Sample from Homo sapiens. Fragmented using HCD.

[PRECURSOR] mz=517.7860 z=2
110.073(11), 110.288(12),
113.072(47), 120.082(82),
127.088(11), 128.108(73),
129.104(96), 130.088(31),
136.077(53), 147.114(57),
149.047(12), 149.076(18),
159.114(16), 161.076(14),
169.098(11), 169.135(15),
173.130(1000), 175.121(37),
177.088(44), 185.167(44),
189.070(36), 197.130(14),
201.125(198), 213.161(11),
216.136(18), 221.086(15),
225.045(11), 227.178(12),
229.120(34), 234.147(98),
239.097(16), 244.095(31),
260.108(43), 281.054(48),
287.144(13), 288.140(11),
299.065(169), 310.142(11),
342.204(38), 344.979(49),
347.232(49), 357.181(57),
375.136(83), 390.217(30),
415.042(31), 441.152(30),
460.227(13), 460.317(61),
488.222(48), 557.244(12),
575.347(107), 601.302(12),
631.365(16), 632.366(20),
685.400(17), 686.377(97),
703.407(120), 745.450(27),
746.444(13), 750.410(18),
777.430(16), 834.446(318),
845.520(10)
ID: SIMQN[Deamidated]LLSK [almost certain]
Chemical formula: C44H79N11O15S
Theoretical neutral mass: 1033.5478 Da
Mass error: +9.3 ppm
Bond coverage: 7 of 8
Source protein: Peroxisomal biogenesis factor 19 (PEX19, P40855)
Observed mass: 1033.557 Da
Order not shown by the fragments: S1-I2
Peak labels:
- 129.104: y1-18
- 130.088: y1-17
- 147.114: y1
- 173.130: a2
- 201.125: b2
- 216.136: y2-18
- 227.178: int. LL
- 229.120: int. N[Deamidated]L
- 234.147: y2
- 244.095: int. QN[Deamidated]
- 260.108: int. MQ
- 342.204: int. N[Deamidated]LL
- 347.232: y3
- 357.181: int. QN[Deamidated]L
- 375.136: int. MQN[Deamidated]
- 460.227: b4
- 460.317: y4
- 488.222: int. IMQN[Deamidated]
- 557.244: b5-18
- 575.347: y5
- 685.400: y6-18
- 686.377: y6-17
- 703.407: y6
- 834.446: y7